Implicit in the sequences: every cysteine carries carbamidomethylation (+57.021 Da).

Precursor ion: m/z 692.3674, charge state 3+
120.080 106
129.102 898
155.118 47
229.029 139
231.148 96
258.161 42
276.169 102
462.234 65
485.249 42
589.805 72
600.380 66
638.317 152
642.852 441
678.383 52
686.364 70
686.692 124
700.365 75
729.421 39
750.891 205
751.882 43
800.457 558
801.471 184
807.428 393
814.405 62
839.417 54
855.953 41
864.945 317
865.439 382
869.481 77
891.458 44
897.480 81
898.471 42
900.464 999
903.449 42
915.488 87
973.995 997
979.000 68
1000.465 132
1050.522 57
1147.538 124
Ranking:
1. KFADLTDAAARN[Deamidated]AELLRQA, probability 99%
Precursor mass error: -0.2 ppm; Share of listed intensity explained: 70%; Cleavages seen: 11 of 18; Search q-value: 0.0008; Organism: Homo sapiens; Precursor neutral mass: 2074.080 Da
Explained peaks: Imm-F at 120.080 | b2-18 at 258.161 | b2 at 276.169 | b4 at 462.234 | y5 at 600.380 | b12^2 at 638.317 | y12^2 at 642.852 | precursor-18^3 at 686.364 | precursor-17^3 at 686.692 | y13^2 at 700.365 | y6 at 729.421 | y14^2 at 750.891 | y7 at 800.457 | y15^2 at 807.428 | y16^2 at 864.945 | y16^2 M+1 at 865.439 | y17-18^2 at 891.458 | y8-18 at 897.480 | y17^2 at 900.464 | y8 at 915.488 | y18^2 at 973.995

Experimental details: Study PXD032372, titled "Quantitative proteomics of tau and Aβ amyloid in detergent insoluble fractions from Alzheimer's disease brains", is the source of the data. Organism(s): Homo sapiens. Peptides were produced with Lys-N as the protease. Which instrument and fragmentation? Orbitrap Eclipse and HCD.